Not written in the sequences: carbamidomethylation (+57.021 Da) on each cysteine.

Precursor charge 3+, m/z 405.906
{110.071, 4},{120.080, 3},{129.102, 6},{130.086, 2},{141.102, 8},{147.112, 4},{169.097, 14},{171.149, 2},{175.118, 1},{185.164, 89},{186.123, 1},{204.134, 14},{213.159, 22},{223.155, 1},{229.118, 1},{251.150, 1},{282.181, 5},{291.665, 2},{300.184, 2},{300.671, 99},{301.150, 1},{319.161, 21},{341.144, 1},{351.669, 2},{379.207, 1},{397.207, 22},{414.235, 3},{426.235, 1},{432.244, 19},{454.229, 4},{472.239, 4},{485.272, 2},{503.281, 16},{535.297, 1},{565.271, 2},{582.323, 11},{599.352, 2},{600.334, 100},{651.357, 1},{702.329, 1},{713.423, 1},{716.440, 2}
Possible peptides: {"LDASIATQLKR": "about even", "KNLSKNVEVGK": "less likely"}
More than one sequence is compatible with the scan.
Precursor neutral mass: 1214.696 Da
Peaks accounted for for the first candidate:
{110.071, 4} unassigned,{120.080, 3} unassigned,{129.102, 6} unassigned,{130.086, 2} unassigned,{141.102, 8} unassigned,{147.112, 4} unassigned,{169.097, 14} unassigned,{171.149, 2} unassigned,{175.118, 1} y1,{185.164, 89} unassigned,{186.123, 1} unassigned,{204.134, 14} unassigned,{213.159, 22} unassigned,{223.155, 1} unassigned,{229.118, 1} b2,{251.150, 1} unassigned,{282.181, 5} unassigned,{291.665, 2} unassigned,{300.184, 2} unassigned,{300.671, 99} unassigned,{301.150, 1} unassigned,{319.161, 21} unassigned,{341.144, 1} unassigned,{351.669, 2} unassigned,{379.207, 1} unassigned,{397.207, 22} unassigned,{414.235, 3} unassigned,{426.235, 1} unassigned,{432.244, 19} unassigned,{454.229, 4} unassigned,{472.239, 4} unassigned,{485.272, 2} unassigned,{503.281, 16} unassigned,{535.297, 1} unassigned,{565.271, 2} unassigned,{582.323, 11} unassigned,{599.352, 2} unassigned,{600.334, 100} unassigned,{651.357, 1} unassigned,{702.329, 1} unassigned,{713.423, 1} unassigned,{716.440, 2} y6

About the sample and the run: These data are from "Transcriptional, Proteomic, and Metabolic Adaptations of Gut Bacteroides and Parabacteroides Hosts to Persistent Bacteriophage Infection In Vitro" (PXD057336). For digestion, trypsin was used. The instrument was Orbitrap Exploris 480, and the fragmentation method was HCD.